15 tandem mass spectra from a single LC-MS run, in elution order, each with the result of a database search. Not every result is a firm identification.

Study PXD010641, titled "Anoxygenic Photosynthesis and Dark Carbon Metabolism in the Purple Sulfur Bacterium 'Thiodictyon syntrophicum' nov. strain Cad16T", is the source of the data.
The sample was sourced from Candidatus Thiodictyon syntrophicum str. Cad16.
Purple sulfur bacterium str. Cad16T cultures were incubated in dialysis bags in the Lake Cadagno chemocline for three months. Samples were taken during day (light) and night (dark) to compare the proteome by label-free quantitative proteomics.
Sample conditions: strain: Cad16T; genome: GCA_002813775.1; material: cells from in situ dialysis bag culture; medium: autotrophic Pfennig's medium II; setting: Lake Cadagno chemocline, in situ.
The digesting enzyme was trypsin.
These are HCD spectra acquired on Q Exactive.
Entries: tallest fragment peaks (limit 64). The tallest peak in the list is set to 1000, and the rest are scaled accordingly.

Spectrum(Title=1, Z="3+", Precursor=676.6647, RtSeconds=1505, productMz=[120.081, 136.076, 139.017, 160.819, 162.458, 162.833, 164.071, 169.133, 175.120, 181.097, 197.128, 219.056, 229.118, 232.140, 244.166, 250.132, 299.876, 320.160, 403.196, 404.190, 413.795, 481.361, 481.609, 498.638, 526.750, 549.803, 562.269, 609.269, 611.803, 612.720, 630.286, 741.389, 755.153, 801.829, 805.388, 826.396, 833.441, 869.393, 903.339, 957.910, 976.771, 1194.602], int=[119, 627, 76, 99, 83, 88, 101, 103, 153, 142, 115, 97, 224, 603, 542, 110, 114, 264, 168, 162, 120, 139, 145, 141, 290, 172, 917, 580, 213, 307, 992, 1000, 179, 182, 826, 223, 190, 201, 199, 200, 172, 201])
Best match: FAAQHRDPEAVPVSEAM[Oxidation]R as its M+1 isotope - probable, 90%
Ion assignments:
* 120.081 = imm F
* 175.120 = y1
* 403.196 = y7++
* 526.750 = b9++
* 562.269 = b10++
* 609.269 = y5
* 611.803 = b11++
* 741.389 = y7-CH4SO
* 805.388 = y7
* 826.396 = b7

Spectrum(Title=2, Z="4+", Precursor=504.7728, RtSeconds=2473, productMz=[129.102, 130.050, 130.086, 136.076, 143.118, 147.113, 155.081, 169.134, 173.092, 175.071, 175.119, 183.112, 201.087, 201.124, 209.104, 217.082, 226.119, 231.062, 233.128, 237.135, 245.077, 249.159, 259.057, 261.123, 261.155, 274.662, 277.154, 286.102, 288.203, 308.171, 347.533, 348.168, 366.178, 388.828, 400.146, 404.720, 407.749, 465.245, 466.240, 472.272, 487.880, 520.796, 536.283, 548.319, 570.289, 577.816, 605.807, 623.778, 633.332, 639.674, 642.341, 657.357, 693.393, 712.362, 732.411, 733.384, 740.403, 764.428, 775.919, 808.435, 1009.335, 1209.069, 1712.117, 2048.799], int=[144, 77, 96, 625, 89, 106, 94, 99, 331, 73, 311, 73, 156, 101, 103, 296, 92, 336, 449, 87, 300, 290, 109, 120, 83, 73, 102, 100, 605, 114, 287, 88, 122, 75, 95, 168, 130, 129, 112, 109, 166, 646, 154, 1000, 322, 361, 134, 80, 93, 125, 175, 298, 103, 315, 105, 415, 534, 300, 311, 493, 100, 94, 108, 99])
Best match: VEVHAPVENPELRQELR as its M+1 isotope - probable, 90%; VEHVAPVENPELRQELR as its M+1 isotope - unlikely, 5%
The order of two neighbouring residues is in doubt.
Ion assignments (top candidate):
* 175.119 = y1
* 201.124 = a2
* 233.128 = b4++
* 288.203 = y2
* 308.171 = b6-H2O++
* 347.533 = y8+++
* 348.168 = int. EVH-H2O
* 366.178 = int. EVH
* 407.749 = y6++
* 465.245 = b4
* 472.272 = y7++
* 520.796 = y8++
* 536.283 = b5
* 577.816 = y9++
* 633.332 = b6
* 642.341 = y10++
* 732.411 = b7
* 740.403 = y12++
* 775.919 = y13++

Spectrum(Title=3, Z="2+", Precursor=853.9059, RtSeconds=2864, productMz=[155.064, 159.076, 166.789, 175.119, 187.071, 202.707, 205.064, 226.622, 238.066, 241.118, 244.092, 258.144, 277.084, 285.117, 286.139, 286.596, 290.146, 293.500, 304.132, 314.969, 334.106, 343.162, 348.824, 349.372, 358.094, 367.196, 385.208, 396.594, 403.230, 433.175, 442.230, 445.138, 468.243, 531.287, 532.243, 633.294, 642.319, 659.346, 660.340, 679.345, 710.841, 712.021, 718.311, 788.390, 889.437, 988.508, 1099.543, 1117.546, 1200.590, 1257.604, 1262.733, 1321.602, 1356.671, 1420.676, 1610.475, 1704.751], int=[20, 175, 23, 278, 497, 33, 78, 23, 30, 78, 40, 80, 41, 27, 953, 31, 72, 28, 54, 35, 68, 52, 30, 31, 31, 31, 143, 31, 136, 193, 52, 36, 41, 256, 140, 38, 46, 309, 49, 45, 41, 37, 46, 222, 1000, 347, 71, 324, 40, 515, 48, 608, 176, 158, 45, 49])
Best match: DAVVGM[Oxidation]EVTEQGAIDR as its M+1 isotope - confident, 99%
Ion assignments:
* 159.076 = a2
* 175.119 = y1
* 187.071 = b2
* 205.064 = int. GM[Oxidation]
* 258.144 = a3
* 277.084 = int. M[Oxidation]E
* 286.139 = b3
* 290.146 = y2
* 304.132 = int. VGM[Oxidation]
* 334.106 = int. GM[Oxidation]E
* 367.196 = b4-H2O
* 385.208 = b4
* 403.230 = y3
* 433.175 = int. VGM[Oxidation]E
* 442.230 = b5
* 531.287 = y5
* 642.319 = y6-NH3
* 659.346 = y6
* 710.841 = y13++
* 718.311 = b7
* 788.390 = y7
* 889.437 = y8
* 988.508 = y9
* 1099.543 = y10-H2O
* 1117.546 = y10
* 1200.590 = y11-CH4SO
* 1257.604 = y12-CH4SO
* 1321.602 = y12
* 1356.671 = y13-CH4SO
* 1420.676 = y13

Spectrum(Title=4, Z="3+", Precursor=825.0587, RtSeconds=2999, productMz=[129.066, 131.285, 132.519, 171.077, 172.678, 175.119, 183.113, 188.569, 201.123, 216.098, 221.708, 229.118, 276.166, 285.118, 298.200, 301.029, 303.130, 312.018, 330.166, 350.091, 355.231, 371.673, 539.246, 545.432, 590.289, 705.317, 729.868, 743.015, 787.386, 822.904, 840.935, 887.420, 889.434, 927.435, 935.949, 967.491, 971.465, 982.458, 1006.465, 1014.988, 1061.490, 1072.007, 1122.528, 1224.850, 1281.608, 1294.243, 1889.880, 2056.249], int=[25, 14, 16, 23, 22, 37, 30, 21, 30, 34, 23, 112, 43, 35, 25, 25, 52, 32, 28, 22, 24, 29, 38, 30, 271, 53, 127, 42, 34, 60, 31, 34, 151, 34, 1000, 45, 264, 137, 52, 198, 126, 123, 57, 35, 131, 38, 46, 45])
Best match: LDTNSAPEADRQIGDAIDQGETR as its M+1 isotope - confident, 99%
Ion assignments:
* 175.119 = y1
* 201.123 = a2
* 216.098 = int. TN
* 229.118 = b2
* 276.166 = y2
* 285.118 = int. TNS-H2O
* 303.130 = int. TNS
* 330.166 = b3
* 590.289 = y5
* 705.317 = y6
* 729.868 = y13++
* 787.386 = y14++
* 822.904 = y15++
* 887.420 = y16++
* 889.434 = y8
* 927.435 = y17-NH3++
* 935.949 = y17++
* 971.465 = y18++
* 1006.465 = y19-NH3++
* 1014.988 = y19++
* 1061.490 = y10
* 1072.007 = y20++
* 1122.528 = y21++

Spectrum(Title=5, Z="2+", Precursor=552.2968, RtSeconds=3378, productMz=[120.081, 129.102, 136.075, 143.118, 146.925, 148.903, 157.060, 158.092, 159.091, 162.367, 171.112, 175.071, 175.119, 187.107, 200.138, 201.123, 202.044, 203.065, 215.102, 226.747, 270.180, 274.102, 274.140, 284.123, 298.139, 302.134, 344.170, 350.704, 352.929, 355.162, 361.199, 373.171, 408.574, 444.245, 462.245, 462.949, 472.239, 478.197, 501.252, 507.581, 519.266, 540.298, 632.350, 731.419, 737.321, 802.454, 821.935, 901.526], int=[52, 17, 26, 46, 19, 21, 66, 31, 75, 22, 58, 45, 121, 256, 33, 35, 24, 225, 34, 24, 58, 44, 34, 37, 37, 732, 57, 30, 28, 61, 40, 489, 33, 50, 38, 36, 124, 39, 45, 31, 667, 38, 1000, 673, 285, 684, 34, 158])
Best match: SDVAVLGTWR - likely, 75%; anything else - unlikely, 25%
Ion assignments:
* 143.118 = int. VA-CO
* 158.092 = y1-NH3
* 159.091 = imm W
* 171.112 = int. VA
* 175.071 = a2
* 175.119 = y1
* 187.107 = int. DV-CO
* 203.065 = b2
* 215.102 = int. DV
* 270.180 = int. VAV
* 274.140 = a3
* 284.123 = b3-H2O
* 302.134 = b3
* 344.170 = y2-NH3
* 355.162 = b4-H2O
* 361.199 = y2
* 373.171 = b4
* 444.245 = a5
* 462.245 = y3
* 472.239 = b5
* 501.252 = y4-H2O
* 519.266 = y4
* 632.350 = y5
* 731.419 = y6
* 802.454 = y7
* 901.526 = y8

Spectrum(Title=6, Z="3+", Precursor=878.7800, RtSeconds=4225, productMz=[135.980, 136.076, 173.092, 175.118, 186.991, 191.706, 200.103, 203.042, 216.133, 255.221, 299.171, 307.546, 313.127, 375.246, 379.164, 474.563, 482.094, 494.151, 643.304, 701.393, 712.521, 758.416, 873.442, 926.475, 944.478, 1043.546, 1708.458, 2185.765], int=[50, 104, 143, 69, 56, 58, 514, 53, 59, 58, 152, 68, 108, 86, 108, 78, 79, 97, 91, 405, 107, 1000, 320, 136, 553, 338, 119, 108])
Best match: AQVATAENNLSYTNLVADGPGTVTAR as its M+1 isotope - probable, 90%
Ion assignments:
* 136.076 = imm Y
* 173.092 = int. AT
* 175.118 = y1
* 200.103 = b2
* 299.171 = b3
* 379.164 = int. YTN
* 701.393 = y7
* 758.416 = y8
* 873.442 = y9
* 926.475 = y10-H2O
* 944.478 = y10
* 1043.546 = y11

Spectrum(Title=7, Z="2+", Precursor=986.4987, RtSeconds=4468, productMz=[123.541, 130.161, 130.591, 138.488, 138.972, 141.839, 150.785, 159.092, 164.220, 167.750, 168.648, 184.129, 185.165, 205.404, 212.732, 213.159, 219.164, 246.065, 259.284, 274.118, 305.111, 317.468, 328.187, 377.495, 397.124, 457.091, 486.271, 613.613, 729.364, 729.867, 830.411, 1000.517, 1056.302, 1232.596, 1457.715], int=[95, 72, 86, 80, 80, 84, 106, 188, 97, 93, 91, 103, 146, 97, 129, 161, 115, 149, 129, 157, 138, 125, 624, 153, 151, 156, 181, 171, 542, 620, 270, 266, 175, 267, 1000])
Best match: LVDWPGAMTAVGNEGVAQR as its M+1 isotope - probable, 90%
Ion assignments:
* 159.092 = imm W
* 185.165 = a2
* 213.159 = b2
* 328.187 = b3
* 729.364 = y15++
* 729.867 = y15++ 13C
* 830.411 = y8
* 1000.517 = y10
* 1232.596 = y12
* 1457.715 = y15

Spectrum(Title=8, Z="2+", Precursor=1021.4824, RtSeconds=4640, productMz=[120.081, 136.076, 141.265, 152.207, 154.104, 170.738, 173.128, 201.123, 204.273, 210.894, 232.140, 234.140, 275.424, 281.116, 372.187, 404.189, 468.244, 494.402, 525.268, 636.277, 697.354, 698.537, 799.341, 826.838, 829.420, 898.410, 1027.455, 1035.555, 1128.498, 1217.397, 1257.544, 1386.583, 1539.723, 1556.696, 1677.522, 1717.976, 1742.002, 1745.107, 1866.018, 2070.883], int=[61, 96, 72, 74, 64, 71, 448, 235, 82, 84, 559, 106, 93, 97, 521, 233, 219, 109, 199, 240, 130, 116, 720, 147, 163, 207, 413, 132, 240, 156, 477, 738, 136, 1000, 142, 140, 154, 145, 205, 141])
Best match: SLGNIGLEETEVYTMGDGR as its M+1 isotope - confident, 99%
Ion assignments:
* 136.076 = imm Y
* 173.128 = a2
* 201.123 = b2
* 232.140 = y2
* 372.187 = b4
* 404.189 = y4
* 468.244 = b5-NH3
* 525.268 = b6-NH3
* 636.277 = y6
* 799.341 = y7
* 898.410 = y8
* 1027.455 = y9
* 1128.498 = y10
* 1257.544 = y11
* 1386.583 = y12
* 1556.696 = y14

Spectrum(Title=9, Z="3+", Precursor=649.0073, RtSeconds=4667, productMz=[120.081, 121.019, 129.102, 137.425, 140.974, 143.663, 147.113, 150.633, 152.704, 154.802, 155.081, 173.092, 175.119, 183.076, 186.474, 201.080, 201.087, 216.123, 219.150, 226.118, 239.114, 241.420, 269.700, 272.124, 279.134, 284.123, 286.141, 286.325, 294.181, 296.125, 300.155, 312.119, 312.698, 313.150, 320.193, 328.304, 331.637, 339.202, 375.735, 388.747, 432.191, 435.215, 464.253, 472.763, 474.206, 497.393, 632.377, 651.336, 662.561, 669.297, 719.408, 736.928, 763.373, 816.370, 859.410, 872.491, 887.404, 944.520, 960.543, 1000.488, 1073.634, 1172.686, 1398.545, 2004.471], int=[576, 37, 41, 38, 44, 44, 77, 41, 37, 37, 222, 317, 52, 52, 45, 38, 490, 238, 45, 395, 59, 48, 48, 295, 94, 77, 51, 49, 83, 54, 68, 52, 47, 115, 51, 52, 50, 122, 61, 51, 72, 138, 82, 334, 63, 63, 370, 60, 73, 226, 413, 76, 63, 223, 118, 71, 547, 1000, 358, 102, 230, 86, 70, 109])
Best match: THPGEFFALPQSPQLFK as its M+1 isotope - confident, 99%
Ion assignments:
* 120.081 = imm F
* 129.102 = y1-H2O
* 147.113 = y1
* 155.081 = int. PG
* 226.118 = int. PQ
* 239.114 = b2
* 284.123 = int. PGE
* 294.181 = y2
* 313.150 = int. PQS
* 339.202 = int. LPQ
* 464.253 = y8-NH3++
* 472.763 = y8++
* 632.377 = y5
* 669.297 = b6
* 719.408 = y6
* 816.370 = b7
* 859.410 = a8
* 887.404 = b8
* 944.520 = y8
* 1000.488 = b9

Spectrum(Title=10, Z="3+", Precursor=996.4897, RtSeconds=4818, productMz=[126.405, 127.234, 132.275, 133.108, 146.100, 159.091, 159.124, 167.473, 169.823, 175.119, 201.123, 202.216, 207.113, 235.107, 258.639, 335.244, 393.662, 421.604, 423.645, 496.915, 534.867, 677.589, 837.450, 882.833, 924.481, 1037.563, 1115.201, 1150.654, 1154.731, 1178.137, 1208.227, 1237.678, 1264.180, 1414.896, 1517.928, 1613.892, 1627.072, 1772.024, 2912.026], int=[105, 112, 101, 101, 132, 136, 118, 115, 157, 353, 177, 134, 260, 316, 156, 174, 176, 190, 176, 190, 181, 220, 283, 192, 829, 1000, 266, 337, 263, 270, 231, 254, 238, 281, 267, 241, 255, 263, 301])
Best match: SLSSTEVSQAATQDENTSLISSDAYLIR as its M+1 isotope - probable, 90%
Ion assignments:
* 175.119 = y1
* 201.123 = b2
* 837.450 = y7
* 924.481 = y8
* 1037.563 = y9
* 1150.654 = y10
* 1237.678 = y11

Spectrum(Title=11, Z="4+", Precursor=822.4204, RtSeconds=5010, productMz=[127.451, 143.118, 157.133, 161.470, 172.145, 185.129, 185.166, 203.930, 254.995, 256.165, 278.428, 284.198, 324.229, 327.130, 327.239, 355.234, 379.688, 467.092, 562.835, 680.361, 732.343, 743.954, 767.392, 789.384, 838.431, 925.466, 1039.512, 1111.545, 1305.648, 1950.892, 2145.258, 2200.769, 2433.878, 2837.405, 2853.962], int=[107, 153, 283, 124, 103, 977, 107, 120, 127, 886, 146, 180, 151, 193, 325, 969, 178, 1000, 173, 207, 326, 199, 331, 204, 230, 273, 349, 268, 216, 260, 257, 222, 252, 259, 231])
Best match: ALAVLPDNITTDHLSPSNAIMANSASGEYLAK as its M+2 isotope - probable, 85%; anything else - unlikely, 15%
Ion assignments:
* 157.133 = a2
* 185.129 = b2
* 256.165 = b3
* 284.198 = int. LAV
* 327.130 = int. PDN
* 327.239 = a4
* 355.234 = b4
* 680.361 = y6
* 767.392 = y7
* 838.431 = y8
* 925.466 = y9
* 1039.512 = y10

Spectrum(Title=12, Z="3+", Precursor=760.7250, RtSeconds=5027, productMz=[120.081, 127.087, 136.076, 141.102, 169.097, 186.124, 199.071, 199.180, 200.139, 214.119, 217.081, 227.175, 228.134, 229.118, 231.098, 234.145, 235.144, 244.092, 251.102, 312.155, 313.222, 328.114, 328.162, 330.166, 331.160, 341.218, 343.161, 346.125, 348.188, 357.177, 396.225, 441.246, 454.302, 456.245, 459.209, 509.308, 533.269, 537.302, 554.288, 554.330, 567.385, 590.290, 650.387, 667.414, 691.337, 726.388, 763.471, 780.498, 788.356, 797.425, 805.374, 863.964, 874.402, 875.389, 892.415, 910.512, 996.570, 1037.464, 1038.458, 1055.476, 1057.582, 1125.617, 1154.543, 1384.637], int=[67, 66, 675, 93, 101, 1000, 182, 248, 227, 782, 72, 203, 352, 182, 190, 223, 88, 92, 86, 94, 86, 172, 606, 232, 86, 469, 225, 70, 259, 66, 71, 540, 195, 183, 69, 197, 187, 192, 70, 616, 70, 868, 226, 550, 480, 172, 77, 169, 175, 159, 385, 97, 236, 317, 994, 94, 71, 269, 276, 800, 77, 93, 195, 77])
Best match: NVNLLILDTEVYSNTGGQNSK as its M+1 isotope - confident, 99%
Ion assignments:
* 136.076 = imm Y
* 186.124 = a2
* 199.071 = int. DT-H2O
* 199.180 = int. LL-CO
* 200.139 = int. NL-CO
* 214.119 = b2
* 217.081 = int. DT
* 227.175 = int. LL
* 228.134 = int. NL
* 229.118 = int. LD
* 231.098 = int. TE
* 234.145 = y2
* 251.102 = int. YS
* 312.155 = int. LDT-H2O
* 328.114 = int. DTE-H2O
* 328.162 = b3
* 330.166 = int. LDT
* 331.160 = y3-NH3
* 341.218 = int. NLL
* 346.125 = int. DTE
* 348.188 = y3
* 441.246 = b4
* 454.302 = int. NLLI
* 459.209 = int. LDTE
* 533.269 = y5
* 537.302 = b5-NH3
* 554.330 = b5
* 590.290 = y6
* 650.387 = b6-NH3
* 667.414 = b6
* 691.337 = y7
* 763.471 = b7-NH3
* 780.498 = b7
* 788.356 = y8-NH3
* 805.374 = y8
* 874.402 = y9-H2O
* 875.389 = y9-NH3
* 892.415 = y9
* 996.570 = b9
* 1037.464 = y10-H2O
* 1038.458 = y10-NH3
* 1055.476 = y10
* 1125.617 = b10
* 1154.543 = y11
* 1384.637 = y13

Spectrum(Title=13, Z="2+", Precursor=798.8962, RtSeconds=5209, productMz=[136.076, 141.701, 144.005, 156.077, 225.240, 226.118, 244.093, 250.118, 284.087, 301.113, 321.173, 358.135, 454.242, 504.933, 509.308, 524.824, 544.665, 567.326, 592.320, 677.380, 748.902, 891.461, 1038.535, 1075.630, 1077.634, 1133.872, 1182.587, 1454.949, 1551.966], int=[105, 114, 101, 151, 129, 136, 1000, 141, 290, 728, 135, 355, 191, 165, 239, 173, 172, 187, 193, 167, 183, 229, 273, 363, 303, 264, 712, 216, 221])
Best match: GQDLGSFALDAFAQR as its M+1 isotope - probable, 90%
Ion assignments:
* 284.087 = b3-NH3
* 301.113 = b3
* 592.320 = y5
* 891.461 = y8
* 1038.535 = y9
* 1182.587 = y11

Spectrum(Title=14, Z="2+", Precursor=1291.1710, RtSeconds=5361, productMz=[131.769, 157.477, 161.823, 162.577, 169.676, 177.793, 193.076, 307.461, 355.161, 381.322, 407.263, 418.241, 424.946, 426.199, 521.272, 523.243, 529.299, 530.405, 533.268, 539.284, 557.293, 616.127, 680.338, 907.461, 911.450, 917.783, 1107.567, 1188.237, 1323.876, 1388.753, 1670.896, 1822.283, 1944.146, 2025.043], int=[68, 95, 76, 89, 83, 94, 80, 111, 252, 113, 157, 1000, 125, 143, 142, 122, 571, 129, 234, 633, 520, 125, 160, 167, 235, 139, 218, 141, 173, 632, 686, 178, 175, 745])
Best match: SPTTGLPAADPANPALSIQVFN[Deamidated]GVSR - probable, 90%
Ion assignments:
* 355.161 = int. PAAD
* 418.241 = y4
* 426.199 = b5-H2O
* 529.299 = a6
* 533.268 = y5
* 539.284 = b6-H2O
* 557.293 = b6
* 680.338 = y6
* 907.461 = y8
* 911.450 = b10
* 1107.567 = y10
* 1388.753 = y13
* 1670.896 = y16
* 2025.043 = y20

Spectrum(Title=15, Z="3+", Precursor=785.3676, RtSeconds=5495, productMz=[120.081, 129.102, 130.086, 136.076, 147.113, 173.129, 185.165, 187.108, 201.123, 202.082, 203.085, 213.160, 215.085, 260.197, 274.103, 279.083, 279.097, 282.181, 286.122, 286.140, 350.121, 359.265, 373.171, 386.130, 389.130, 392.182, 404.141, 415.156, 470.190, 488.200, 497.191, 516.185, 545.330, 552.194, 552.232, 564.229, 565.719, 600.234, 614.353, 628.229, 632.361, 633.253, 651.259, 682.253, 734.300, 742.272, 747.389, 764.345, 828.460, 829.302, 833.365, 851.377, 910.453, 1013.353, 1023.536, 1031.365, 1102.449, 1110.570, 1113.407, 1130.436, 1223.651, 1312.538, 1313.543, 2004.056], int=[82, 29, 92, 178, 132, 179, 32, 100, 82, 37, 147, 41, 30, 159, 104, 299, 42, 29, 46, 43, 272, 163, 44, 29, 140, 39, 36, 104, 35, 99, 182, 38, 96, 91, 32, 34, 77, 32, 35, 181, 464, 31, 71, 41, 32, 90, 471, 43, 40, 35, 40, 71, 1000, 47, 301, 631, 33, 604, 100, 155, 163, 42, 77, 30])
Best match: M[Oxidation]MAFMNSSDVLSLYDSGEVIK as its M+1 isotope - likely, 75%; MM[Oxidation]AFMNSSDVLSLYDSGEVIK as its M+1 isotope - unlikely, 25%
The fragments leave the site open.
Ion assignments (top candidate):
* 120.081 = imm F
* 129.102 = y1-H2O
* 130.086 = y1-NH3
* 136.076 = imm Y
* 147.113 = y1
* 173.129 = int. LS-CO
* 185.165 = int. VL-CO
* 201.123 = int. LS
* 202.082 = int. NS
* 203.085 = int. MA
* 213.160 = int. VL
* 215.085 = b2-CH4SO
* 260.197 = y2
* 274.103 = int. SGE
* 279.083 = b2
* 279.097 = int. YD
* 286.122 = b3-CH4SO
* 286.140 = int. GEV
* 350.121 = b3
* 359.265 = y3
* 373.171 = int. SGEV
* 389.130 = int. DSGE
* 392.182 = int. LYD
* 404.141 = int. NSSD
* 497.191 = b4
* 545.330 = y5
* 564.229 = b5-CH4SO
* 600.234 = a5
* 614.353 = y6-H2O
* 628.229 = b5
* 632.361 = y6
* 742.272 = b6
* 747.389 = y7
* 829.302 = b7
* 910.453 = y8
* 1013.353 = b9-H2O
* 1023.536 = y9
* 1031.365 = b9
* 1110.570 = y10
* 1113.407 = b10-NH3
* 1130.436 = b10
* 1223.651 = y11
* 1312.538 = b12-H2O
* 1313.543 = b12-H2O 13C